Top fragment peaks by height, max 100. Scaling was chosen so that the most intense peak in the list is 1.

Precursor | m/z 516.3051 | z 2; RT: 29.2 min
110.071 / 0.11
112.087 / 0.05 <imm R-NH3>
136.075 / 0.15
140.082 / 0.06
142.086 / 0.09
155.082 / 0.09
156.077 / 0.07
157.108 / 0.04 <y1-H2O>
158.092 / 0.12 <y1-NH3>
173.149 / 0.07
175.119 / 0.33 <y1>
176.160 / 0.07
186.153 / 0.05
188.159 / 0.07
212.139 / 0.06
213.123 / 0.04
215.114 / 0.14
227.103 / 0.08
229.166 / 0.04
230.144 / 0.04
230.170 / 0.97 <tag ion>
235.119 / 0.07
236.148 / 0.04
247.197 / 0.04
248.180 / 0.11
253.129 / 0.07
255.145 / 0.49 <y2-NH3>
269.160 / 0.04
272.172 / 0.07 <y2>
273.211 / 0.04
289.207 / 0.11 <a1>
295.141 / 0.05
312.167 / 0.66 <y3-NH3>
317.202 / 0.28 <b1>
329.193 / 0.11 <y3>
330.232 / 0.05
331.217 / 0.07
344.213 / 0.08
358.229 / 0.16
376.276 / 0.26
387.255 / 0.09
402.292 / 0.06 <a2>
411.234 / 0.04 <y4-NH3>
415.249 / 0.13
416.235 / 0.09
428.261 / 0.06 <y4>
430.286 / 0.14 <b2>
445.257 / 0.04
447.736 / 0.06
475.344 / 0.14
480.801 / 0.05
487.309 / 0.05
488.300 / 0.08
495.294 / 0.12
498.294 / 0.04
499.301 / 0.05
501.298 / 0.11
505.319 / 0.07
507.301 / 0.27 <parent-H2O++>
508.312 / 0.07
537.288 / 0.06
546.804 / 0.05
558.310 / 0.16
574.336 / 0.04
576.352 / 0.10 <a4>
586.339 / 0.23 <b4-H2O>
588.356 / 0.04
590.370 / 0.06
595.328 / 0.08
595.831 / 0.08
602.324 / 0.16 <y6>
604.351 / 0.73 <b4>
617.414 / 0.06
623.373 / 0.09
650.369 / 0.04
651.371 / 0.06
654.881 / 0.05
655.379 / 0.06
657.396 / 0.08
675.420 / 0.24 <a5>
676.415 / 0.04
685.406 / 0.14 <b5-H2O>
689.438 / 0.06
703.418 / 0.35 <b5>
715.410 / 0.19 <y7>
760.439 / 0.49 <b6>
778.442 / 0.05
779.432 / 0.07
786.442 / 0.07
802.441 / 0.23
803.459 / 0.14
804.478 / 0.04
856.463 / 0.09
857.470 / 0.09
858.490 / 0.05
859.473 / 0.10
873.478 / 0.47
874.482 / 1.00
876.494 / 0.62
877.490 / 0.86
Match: (tmt)-SLSSVGPR 0.99
Modified residues: a TMT 6/10/11-plex tag on the N-terminus; Chemical formula: C41[13C]4H79N12[15N]O14; Precursor error: -1.7 ppm; Share of listed intensity explained: 43%; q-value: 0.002; Neutral mass: 1030.596 Da; Peptide ends: one end was not made by the enzyme; Order taken from the database: none

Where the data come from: Organisms in this study: Homo sapiens and Mus musculus. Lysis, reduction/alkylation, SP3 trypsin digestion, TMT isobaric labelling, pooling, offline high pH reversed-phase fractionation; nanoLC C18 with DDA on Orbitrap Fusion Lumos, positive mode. Recorded for this sample: method: TMT isobaric labelling, high pH reversed-phase fractionation, nanoLC-MS/MS DDA; fraction: fraction 10. Digestion: trypsin. Fragmentation = HCD.